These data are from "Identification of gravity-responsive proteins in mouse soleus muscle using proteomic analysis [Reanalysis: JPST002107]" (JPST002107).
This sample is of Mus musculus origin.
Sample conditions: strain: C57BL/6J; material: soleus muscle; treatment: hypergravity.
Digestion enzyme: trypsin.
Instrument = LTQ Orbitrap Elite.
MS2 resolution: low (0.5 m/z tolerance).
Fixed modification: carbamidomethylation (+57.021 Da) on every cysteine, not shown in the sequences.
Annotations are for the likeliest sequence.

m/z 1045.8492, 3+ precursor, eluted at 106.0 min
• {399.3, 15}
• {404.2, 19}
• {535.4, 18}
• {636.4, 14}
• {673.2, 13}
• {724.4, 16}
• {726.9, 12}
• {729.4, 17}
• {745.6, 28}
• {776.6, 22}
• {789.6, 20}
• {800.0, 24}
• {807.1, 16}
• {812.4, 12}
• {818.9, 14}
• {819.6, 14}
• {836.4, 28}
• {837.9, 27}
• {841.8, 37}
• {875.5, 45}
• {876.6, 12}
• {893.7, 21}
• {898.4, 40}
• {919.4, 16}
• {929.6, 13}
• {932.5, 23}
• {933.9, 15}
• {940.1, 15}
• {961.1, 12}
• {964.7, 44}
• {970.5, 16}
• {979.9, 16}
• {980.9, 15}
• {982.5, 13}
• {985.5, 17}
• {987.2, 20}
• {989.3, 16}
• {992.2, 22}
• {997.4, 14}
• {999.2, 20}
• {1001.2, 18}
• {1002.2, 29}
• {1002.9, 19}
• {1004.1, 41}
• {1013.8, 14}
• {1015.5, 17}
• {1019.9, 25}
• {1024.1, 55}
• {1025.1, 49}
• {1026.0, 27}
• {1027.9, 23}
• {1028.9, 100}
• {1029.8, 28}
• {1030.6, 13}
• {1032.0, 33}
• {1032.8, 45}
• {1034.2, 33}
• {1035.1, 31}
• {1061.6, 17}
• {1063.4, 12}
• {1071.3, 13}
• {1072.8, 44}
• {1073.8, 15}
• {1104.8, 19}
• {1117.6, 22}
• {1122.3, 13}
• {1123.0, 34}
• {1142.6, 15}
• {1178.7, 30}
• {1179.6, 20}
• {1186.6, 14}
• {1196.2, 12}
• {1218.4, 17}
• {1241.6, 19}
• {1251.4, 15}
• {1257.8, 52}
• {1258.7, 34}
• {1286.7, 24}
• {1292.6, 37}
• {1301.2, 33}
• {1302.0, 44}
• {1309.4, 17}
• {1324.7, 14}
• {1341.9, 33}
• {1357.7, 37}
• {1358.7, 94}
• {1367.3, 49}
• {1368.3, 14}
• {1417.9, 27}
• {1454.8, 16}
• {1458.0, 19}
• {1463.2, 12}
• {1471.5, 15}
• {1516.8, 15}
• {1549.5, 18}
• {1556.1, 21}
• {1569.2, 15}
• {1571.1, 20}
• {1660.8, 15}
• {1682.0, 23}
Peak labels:
m/z 535.4: y4
m/z 636.4: y5
m/z 841.8: b15^2
m/z 893.7: y8
m/z 898.4: b16^2
m/z 940.1: y17^2
m/z 964.7: y9
m/z 979.9: b17^2
m/z 1004.1: y18^2
m/z 1032.8: y19^2
m/z 1072.8: b9
m/z 1073.8: b9 M+1
m/z 1122.3: b20^2
m/z 1178.7: y11
m/z 1179.6: y11 M+1
m/z 1186.6: b22^2
m/z 1257.8: b11
m/z 1258.7: b11 M+1
m/z 1301.2: b24^2
m/z 1341.9: y12
m/z 1454.8: y13
m/z 1682.0: b15
Peptide call: [-17.0265]-QGEEFEQKIGQPTLLLYVDAGAETMTQR - very high, 99%
Formula: C137H215N35O47S
Cleavages seen: 11 of 27
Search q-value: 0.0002
Protein match: Adenylate kinase isoenzyme 1 (Ak1, Q9R0Y5)
Residues: 101-128
Neutral mass: 3134.526 Da